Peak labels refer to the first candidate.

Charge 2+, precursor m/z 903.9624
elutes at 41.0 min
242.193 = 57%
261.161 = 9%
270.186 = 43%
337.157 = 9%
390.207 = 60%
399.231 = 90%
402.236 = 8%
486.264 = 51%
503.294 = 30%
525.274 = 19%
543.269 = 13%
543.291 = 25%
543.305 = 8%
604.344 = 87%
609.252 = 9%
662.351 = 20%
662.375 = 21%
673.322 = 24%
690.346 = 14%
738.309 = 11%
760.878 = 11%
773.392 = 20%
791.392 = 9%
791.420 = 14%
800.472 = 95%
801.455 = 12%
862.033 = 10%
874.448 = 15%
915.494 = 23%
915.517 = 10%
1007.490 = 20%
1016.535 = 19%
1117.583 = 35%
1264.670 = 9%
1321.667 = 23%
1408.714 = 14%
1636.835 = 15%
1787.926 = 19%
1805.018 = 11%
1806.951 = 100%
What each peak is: y2 +NK = 261.161, y3 +E = 390.207, y4 +I = 503.294, y5 +T = 604.344, y7 +PV = 800.472, y8 +D = 915.494, y9 +T = 1016.535, y10 +T = 1117.583, y11 +F = 1264.670, y12 +G = 1321.667, y13 +S = 1408.714, y15 +VE = 1636.835, b2 +[+57.0215]-LV = 270.186, b3 +E = 399.231, b4 +S = 486.264, b5 +G = 543.269, b6 +F = 690.346, b7 +T = 791.392, b9 +TD = 1007.490, y14-17^2 = 760.878, b5-18 = 525.274, b7-18 = 773.392, b8-18 = 874.448, a2 = 242.193
Proposed peptide: [+57.0215]-LVESGFTTDPVTIENK
ID confidence: very likely
PTMs: carbamidomethylation on the N-terminus; Elemental formula: C79H127N19O29; Backbone bonds with an ion: 13 of 15; Observed mass: 1805.910 Da; Order taken from the database: P10-V11, N15-K16

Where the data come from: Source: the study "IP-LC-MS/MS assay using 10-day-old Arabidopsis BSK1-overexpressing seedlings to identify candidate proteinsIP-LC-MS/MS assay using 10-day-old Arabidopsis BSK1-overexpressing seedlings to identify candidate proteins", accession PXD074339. The sample was obtained from Arabidopsis thaliana. Experimental condition: material: seedlings; time: 10 days; extract: anti-GFP immunoprecipitation. Peptides were produced with trypsin as the protease. The fragmentation method was CID, and the measurements were made on timsTOF Pro.